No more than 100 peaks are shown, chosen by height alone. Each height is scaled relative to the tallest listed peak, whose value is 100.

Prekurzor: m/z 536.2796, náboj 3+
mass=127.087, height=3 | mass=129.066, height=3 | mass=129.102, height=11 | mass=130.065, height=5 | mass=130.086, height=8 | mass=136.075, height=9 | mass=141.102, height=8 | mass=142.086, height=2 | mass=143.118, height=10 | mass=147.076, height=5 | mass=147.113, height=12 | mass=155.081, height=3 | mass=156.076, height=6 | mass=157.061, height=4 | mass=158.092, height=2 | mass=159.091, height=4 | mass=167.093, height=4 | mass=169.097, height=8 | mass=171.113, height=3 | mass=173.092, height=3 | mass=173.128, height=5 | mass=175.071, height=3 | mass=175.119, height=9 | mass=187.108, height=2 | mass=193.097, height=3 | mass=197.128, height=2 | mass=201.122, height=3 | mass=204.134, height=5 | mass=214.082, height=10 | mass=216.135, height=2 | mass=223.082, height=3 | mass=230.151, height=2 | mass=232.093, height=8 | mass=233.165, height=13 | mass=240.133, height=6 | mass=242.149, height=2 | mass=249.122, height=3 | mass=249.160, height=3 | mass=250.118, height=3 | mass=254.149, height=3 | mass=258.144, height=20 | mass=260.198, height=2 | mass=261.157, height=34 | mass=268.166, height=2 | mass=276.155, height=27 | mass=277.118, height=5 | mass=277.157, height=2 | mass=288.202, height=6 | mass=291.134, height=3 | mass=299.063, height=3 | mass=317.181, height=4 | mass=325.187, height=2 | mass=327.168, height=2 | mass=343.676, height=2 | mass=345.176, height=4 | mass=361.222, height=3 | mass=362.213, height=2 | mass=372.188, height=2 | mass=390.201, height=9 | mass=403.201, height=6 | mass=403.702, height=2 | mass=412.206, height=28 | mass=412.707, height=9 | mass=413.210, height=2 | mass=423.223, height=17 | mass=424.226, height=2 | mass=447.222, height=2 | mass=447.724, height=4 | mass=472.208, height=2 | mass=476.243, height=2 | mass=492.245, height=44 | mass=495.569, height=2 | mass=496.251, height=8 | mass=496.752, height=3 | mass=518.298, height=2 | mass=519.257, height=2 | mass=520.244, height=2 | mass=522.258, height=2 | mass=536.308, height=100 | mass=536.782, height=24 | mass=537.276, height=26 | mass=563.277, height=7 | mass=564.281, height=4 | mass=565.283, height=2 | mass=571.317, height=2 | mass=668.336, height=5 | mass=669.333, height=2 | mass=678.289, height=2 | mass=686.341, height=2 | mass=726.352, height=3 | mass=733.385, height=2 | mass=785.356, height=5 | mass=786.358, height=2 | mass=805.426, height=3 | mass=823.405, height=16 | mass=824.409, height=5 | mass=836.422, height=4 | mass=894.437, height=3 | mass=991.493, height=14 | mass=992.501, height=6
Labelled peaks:
| m/z | ion |
|---|---|
| 156.08 | y1+ +H |
| 726.35 | y6+ |
| 823.41 | y7+ +P |
| 412.21 | y7++ |
| 894.44 | y8+ +A |
| 447.72 | y8++ |
| 991.49 | y9+ +P |
| 496.25 | y9++ |
| 175.07 | b2+ +SS |
| 232.09 | b3+ +G |
| 345.18 | b4+ +L |
| 403.20 | y7-H2O++ |
| 157.06 | b2-H2O+ |
| 214.08 | b3-H2O+ |
| 327.17 | b4-H2O+ |
| 147.08 | a2+ |
| 317.18 | a4+ |
| 240.13 | internal SGL-H2O |
| 242.15 | internal GLA |
| 258.14 | internal SGL |
| 268.17 | internal VPA |
| 668.34 | internal PGLERD |
| 403.70 | y7-H2O++ iso1 |
| 412.71 | y7++ iso1 |
| 413.21 | y7++ iso2 |
| 496.75 | y9++ iso1 |
| 824.41 | y7+ iso1 |
| 992.50 | y9+ iso1 |
ID: SSGLATVPAPGLERDH - 99%
PTMs: none; Chemical formula: C68H111N21O24; Calculated monoisotopic mass: 1605.8111 Da; Intensity explained: 27%; Source protein: Phakinin (BFSP2, Q13515); Location: 90-105

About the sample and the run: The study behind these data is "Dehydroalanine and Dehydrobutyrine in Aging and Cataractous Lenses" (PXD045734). Organism(s): Homo sapiens. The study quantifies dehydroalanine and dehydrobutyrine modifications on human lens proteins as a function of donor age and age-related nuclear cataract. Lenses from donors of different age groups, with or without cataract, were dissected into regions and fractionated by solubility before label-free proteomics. Cleavage enzyme: trypsin. Acquisition details: instrument Q Exactive, fragmentation HCD.